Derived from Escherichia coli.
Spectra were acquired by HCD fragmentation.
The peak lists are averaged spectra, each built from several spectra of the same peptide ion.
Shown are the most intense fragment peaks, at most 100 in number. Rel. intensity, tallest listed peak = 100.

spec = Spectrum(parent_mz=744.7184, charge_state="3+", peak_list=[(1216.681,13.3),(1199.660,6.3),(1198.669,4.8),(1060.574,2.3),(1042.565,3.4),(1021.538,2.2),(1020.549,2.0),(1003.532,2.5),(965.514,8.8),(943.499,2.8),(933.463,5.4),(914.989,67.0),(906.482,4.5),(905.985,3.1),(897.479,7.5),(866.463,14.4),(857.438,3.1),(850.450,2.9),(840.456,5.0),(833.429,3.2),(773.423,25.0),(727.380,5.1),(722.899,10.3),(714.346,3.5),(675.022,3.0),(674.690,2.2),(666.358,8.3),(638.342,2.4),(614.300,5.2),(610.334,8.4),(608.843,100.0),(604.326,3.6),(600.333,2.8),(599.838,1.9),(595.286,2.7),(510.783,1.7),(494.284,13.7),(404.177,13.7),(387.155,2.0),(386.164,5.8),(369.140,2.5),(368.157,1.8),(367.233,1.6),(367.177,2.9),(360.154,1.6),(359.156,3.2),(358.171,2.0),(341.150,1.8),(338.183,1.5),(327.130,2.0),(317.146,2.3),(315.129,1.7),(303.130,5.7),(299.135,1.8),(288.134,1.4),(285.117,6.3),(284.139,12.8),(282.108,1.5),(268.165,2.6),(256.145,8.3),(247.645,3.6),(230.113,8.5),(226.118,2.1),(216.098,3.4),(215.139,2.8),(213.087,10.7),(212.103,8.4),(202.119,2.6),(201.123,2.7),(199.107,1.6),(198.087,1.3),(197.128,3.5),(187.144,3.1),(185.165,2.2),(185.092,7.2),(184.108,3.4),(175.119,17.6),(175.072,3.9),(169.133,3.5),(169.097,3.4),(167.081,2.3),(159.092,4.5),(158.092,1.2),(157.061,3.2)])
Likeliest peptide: SSQTPWTLDPVAVGALDYRR
Reliability: confident
Molecular formula: C99H154N28O31
Calculated monoisotopic mass: 2231.1335 Da
Backbone bonds with an ion: 12 of 19
Source protein: Hydroxyethylthiazole kinase (thiM, P76423)
Ions assigned: 157.061: b2-H2O; 158.092: y1-NH3; 159.092: immonium W; 169.133: internal-PV-CO; 175.072: b2; 175.119: y1; 185.092: internal-DP-CO; 187.144: internal-TL-CO; 197.128: internal-PV; 198.087: internal-SQ-H2O; 199.107: internal-TP; 202.119: internal-QT-CO; 212.103: internal-QT-H2O; 213.087: internal-DP; 215.139: internal-TL; 216.098: internal-SQ; 230.113: internal-QT; 247.645: y3²⁺; 256.145: internal-PW-CO; 268.165: internal-PVA; 284.139: internal-PW; 285.117: b3-H2O; 288.134: internal-WT; 299.135: internal-SQT-H2O; 303.130: b3; 317.146: internal-SQT; 367.233: internal-PVAV; 386.164: b4-H2O; 387.155: b4-NH3; 404.177: b4; 494.284: y3; 510.783: y9²⁺; 599.838: y11-H2O²⁺; 600.333: y11-NH3²⁺; 608.843: y11²⁺; 666.358: y12²⁺; 722.899: y13²⁺; 773.423: y14²⁺; 833.429: y7-NH3; 850.450: y7; 866.463: y15²⁺; 905.985: y16-H2O²⁺; 906.482: y16-NH3²⁺; 914.989: y16²⁺; 965.514: y17²⁺; 1003.532: y9-NH3; 1198.669: y11-H2O; 1199.660: y11-NH3; 1216.681: y11